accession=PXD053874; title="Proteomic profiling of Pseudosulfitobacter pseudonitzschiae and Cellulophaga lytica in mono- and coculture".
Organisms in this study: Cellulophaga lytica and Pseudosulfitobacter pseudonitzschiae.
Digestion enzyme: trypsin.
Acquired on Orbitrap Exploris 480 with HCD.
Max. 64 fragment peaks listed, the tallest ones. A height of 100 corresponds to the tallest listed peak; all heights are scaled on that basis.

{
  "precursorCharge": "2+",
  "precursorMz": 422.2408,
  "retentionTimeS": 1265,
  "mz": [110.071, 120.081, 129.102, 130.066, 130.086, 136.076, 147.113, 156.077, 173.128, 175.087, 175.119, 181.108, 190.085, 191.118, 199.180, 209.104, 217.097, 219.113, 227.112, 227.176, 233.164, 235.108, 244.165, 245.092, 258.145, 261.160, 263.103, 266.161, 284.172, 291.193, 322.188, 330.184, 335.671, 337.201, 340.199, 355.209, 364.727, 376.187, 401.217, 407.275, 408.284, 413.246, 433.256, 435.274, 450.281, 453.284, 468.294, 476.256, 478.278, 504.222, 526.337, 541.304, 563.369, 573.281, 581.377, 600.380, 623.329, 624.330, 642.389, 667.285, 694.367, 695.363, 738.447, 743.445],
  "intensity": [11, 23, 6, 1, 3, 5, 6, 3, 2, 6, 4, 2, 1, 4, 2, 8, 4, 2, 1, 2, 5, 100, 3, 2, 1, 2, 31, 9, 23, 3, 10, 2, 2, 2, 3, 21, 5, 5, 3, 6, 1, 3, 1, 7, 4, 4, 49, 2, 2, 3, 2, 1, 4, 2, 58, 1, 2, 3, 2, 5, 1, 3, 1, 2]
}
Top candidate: DFILAHK
Assignment confidence: 0.99
Mass error: +2.4 ppm; Matched intensity: 80%; Backbone bonds with an ion: 6 of 6; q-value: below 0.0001; Source protein: L-glutamate gamma-semialdehyde dehydrogenase (Celly_0635, F0RB68); Neutral mass: 842.467 Da
Explained peaks: 147.113 is y1+, 284.172 is y2+, 355.209 is y3+, 468.294 is y4+, 581.377 is y5+, 291.193 is y5++, 364.727 is y6++, 263.103 is b2+, 376.187 is b3+, 129.102 is y1-H2O+, 130.086 is y1-NH3+, 266.161 is y2-H2O+, 337.201 is y3-H2O+, 450.281 is y4-H2O+, 245.092 is b2-H2O+, 235.108 is a2+, 181.108 is int. AH-CO, 199.180 is int. IL-CO, 209.104 is int. AH, 227.176 is int. IL, 233.164 is int. FI-CO, 261.160 is int. FI, 322.188 is int. LAH, 435.274 is int. ILAH, 110.071 is H immonium, 120.081 is F immonium